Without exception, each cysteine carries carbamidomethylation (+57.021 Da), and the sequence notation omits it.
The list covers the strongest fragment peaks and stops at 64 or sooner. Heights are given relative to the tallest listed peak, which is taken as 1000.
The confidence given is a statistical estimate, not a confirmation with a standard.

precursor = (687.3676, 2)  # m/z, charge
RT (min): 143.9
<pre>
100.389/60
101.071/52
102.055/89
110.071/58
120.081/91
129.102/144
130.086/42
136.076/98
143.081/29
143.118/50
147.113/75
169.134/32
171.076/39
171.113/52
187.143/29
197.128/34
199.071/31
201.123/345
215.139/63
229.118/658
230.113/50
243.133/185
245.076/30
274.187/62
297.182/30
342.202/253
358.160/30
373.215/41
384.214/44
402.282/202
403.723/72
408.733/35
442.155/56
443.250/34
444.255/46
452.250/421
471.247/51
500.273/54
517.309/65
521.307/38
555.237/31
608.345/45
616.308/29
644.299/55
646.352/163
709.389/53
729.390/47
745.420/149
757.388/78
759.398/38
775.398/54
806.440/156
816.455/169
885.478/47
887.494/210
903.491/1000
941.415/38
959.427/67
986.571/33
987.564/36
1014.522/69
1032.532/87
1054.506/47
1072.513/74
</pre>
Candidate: DLLEPPTSGGFLK
Estimated probability: 50%
Other possibilities: DILEPPTSGGFLK 50%
I/L variants: identical fragment masses.
Peaks accounted for (best match): 147.113 (y1), 521.307 (y5), 608.345 (y6), 709.389 (y7), 806.440 (y8), 403.723 (y8++), 903.491 (y9), 452.250 (y9++), 1032.532 (y10), 229.118 (b2), 342.202 (b3), 471.247 (b4), 129.102 (y1-H2O), 130.086 (y1-NH3), 885.478 (y9-H2O), 1014.522 (y10-H2O), 201.123 (a2), 443.250 (a4), 215.139 (int(LE-CO)), 243.133 (int(LE)), 102.055 (immonium E), 120.081 (immonium F)

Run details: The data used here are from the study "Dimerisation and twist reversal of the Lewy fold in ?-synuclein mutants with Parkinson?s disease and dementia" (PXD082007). This one is from Homo sapiens. The sample: material: brain; extract: sarkosyl-insoluble fraction; method: label-free LC-MS/MS, Q Exactive Plus. Cleaved with trypsin. Fragmentation type: HCD.